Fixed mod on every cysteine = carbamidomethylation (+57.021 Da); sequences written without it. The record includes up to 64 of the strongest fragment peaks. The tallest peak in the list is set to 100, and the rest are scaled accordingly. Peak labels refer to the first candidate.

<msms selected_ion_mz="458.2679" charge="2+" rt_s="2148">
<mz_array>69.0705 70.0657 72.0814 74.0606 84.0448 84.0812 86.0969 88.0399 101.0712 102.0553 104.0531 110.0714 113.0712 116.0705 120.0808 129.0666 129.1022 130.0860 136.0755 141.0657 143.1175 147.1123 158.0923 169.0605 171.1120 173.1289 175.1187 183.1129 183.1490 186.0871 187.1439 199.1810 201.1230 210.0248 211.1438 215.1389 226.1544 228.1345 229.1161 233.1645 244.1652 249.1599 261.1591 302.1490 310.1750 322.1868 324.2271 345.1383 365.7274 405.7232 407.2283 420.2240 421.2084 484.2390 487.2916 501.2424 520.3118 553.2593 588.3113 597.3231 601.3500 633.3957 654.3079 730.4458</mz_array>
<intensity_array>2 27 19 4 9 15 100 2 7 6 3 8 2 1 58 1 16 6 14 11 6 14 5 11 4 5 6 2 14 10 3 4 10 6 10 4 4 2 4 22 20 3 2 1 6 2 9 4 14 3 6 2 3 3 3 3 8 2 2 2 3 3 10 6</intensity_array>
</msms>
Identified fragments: Imm-P 70.0657, Imm-K-NH3 84.0812, Imm-L/I 86.0969, y1-H2O+ 129.1022, y1-NH3+ 130.0860, Imm-Y 136.0755, y1+ 147.1123, a2+ 158.0923, b2-NH3+ 169.0605, internal PI-CO 183.1490, b2+ 186.0871, internal PI 211.1438, y2-H2O+ 226.1544, y2+ 244.1652, internal PIL 324.2271, y6++ 365.7274, y3+ 407.2283, internal PILY 487.2916, y4+ 520.3118, y5+ 633.3957, y6+ 730.4458
Match: ANPILYPK
Chance of being right: 99%
Calculated monoisotopic mass: 914.5226 Da
Mass error: -1.4 ppm
Intensity explained: 54%
Bonds covered: 6 of 7
Observed mass: 914.521 Da
Order taken from the database: A1-N2

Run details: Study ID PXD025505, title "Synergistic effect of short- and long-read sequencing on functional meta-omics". Experimental condition: organism: human gut metagenome; material: feces; clinical group: healthy; extract: protein fraction from sequential DNA/RNA/protein extraction, in-gel tryptic digest. The protease here was trypsin. The experiment used Q Exactive HF as its mass spectrometer.